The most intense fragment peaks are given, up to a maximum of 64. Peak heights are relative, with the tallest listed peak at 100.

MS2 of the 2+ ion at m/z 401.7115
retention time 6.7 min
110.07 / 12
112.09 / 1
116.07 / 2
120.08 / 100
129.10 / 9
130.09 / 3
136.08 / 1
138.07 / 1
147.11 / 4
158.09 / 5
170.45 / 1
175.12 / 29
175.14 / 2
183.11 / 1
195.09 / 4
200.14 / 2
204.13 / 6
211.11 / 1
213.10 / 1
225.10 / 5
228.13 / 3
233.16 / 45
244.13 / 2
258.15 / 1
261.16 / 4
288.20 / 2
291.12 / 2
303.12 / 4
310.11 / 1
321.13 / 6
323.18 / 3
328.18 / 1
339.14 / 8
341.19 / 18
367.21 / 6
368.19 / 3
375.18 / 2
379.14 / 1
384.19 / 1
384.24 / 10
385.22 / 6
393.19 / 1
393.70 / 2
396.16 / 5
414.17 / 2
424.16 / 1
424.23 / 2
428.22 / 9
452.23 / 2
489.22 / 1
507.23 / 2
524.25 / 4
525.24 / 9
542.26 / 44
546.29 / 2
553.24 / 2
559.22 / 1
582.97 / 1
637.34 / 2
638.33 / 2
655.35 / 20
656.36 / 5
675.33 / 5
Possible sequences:
1. FINSHGK (99%)
Mods: none
Formula: C36H55N11O10
Monoisotopic mass: 801.4133 Da
Mass error: -6.1 ppm
Intensity explained: 74%
Residues whose order the peaks leave open: none
Assigned peaks: imm H (110.07), imm F (120.08), y1-H2O (129.10), y1-NH3 (130.09), y1 (147.11), int. HG (195.09), int. IN-CO (200.14), y2 (204.13), int. SH (225.10), int. IN (228.13), a2 (233.16), b2 (261.16), int. NSH-H2O (321.13), y3-H2O (323.18), y6^2+ (328.18), int. NSH (339.14), y3 (341.19), p-NH3^2+ (393.19), int. NSHG (396.16), y4 (428.22), int. INSH (452.23), y5-H2O (524.25), y5-NH3 (525.24), y5 (542.26), y6-H2O (637.34), y6 (655.35)

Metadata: Digest: trypsin. The mass spectrometer used was Orbitrap Exploris 480, with HCD as the fragmentation method.